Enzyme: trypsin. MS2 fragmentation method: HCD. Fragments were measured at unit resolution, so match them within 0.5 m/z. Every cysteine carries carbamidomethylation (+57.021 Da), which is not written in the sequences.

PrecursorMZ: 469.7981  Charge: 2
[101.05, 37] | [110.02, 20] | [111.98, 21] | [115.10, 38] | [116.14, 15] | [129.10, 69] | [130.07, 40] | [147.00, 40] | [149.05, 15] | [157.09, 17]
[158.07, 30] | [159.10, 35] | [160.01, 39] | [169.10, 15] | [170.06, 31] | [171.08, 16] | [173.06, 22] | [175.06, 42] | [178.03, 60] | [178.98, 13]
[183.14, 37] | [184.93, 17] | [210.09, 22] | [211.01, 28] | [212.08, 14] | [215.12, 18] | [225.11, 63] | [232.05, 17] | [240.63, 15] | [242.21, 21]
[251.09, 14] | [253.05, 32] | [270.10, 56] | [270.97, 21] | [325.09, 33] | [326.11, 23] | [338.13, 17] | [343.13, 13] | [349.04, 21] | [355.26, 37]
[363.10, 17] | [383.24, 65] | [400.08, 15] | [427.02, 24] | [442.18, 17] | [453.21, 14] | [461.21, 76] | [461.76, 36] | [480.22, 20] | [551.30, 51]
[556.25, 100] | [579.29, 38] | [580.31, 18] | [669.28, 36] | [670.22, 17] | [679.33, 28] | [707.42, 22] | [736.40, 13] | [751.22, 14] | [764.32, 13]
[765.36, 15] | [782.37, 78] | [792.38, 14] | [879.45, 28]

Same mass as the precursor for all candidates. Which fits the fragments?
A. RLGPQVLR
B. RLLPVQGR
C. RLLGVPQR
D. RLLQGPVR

The answer is B, RLLPVQGR.

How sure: 0.99
What each peak is: 556.25 = y5; 782.37 = y7; 129.10 = a1; 383.24 = b3; 270.10 = b2; 175.06 = y1; 579.29 = b5; 355.26 = a3; 669.28 = y6; 253.05 = b2-NH3; 707.42 = b6; 242.21 = a2; 480.22 = b4; 580.31 = b5 13C; 157.09 = y1-H2O; 232.05 = y2; 442.18 = y4-NH3; 670.22 = y6 13C; 765.36 = y7-NH3; 764.32 = b7; 343.13 = y3-NH3; 736.40 = a7